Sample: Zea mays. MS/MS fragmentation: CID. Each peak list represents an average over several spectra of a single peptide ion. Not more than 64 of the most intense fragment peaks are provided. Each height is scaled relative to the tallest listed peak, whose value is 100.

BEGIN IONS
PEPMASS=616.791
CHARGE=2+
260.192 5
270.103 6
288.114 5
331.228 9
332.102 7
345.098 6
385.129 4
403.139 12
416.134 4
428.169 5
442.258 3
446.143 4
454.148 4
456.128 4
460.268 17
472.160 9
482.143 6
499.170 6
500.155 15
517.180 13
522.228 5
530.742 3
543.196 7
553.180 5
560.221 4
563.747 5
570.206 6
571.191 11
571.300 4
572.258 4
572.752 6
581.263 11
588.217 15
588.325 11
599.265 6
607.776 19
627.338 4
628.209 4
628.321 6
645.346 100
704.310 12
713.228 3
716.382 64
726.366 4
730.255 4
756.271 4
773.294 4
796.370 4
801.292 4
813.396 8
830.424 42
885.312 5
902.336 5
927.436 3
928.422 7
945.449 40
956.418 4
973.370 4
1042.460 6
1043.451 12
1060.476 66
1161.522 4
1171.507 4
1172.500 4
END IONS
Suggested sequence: ATDDNAGQEALK
Confidence: 99%
Molecular formula: C49H81N15O22
Calculated monoisotopic mass: 1231.5681 Da
Explained intensity: 87%
Marked peaks:
mz,ion
260.192,y2
270.103,b3-H2O
288.114,b3
331.228,y3
332.102,int TDD
345.098,int DDN
385.129,b4-H2O
403.139,b4
416.134,int DDNA
442.258,y4-H2O
446.143,int TDDN
460.268,y4
499.170,b5-H2O
500.155,b5-NH3
517.180,b5
522.228,y10-NH3^2+
530.742,y10^2+
560.221,a6
570.206,b6-H2O
571.191,b6-NH3
571.300,y5-NH3
572.258,y11-H2O^2+
572.752,y11-NH3^2+
581.263,y11^2+
588.217,b6
588.325,y5
607.776,precursor-H2O^2+
627.338,y6-H2O
628.209,b7-NH3
628.321,y6-NH3
645.346,y6
716.382,y7
756.271,b8-NH3
773.294,b8
813.396,y8-NH3
830.424,y8
885.312,b9-NH3
902.336,b9
927.436,y9-H2O
928.422,y9-NH3
945.449,y9
973.370,b10
1042.460,y10-H2O
1043.451,y10-NH3
1060.476,y10
1161.522,y11